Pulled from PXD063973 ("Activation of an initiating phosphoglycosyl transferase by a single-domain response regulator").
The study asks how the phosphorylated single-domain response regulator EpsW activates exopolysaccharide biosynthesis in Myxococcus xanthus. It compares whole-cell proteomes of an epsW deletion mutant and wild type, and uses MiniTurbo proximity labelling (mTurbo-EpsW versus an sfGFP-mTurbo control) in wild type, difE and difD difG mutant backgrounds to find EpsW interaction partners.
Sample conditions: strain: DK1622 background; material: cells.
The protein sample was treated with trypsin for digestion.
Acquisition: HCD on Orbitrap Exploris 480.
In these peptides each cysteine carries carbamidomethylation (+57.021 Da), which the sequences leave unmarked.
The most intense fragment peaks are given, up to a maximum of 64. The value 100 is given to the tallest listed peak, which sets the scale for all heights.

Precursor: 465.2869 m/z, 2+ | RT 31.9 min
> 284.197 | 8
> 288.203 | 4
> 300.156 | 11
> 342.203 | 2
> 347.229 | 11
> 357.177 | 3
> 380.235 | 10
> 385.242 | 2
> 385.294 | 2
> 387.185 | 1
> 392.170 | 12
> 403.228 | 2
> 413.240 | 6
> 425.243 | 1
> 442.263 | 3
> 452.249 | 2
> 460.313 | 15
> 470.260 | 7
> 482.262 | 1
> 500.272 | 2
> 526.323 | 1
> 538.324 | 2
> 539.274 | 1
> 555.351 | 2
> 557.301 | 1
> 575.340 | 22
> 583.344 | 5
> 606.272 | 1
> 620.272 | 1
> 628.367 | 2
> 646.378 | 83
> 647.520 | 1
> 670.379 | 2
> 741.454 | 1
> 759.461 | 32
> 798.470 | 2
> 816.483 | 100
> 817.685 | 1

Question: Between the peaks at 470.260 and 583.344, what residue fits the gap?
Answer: It works out to 113.084, which fits leucine or isoleucine (L/I) (residue mass 113.084).

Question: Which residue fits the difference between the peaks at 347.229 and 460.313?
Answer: The peaks are 113.084 apart, matching leucine or isoleucine (L/I) with residue mass 113.084.

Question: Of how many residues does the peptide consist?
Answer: Residue count: 9.

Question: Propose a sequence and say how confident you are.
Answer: LGIADLLSK
Certainty: 0.99

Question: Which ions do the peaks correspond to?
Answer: y8 (816.483), y6 (646.378), y7 (759.461), y5 (575.340), y4 (460.313), IAD internal (300.156), y3 (347.229), y7++ (380.235), b3 (284.197), b5 (470.260), IADL internal (413.240), b6 (583.344), GIAD internal (357.177), a5 (442.263), y8-H2O (798.470), DLL internal (342.203), a6 (555.351), b5-H2O (452.249), y6-H2O (628.367), y7-H2O (741.454)

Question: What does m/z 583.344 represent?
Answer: m/z 583.344 represents b6, namely the first 6 residues (LGIADL), charge 1+.

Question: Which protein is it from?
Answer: O-methyltransferase family protein (MXAN_2296, Q1DA06), residues 34 to 42.

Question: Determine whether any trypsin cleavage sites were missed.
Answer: Zero missed sites.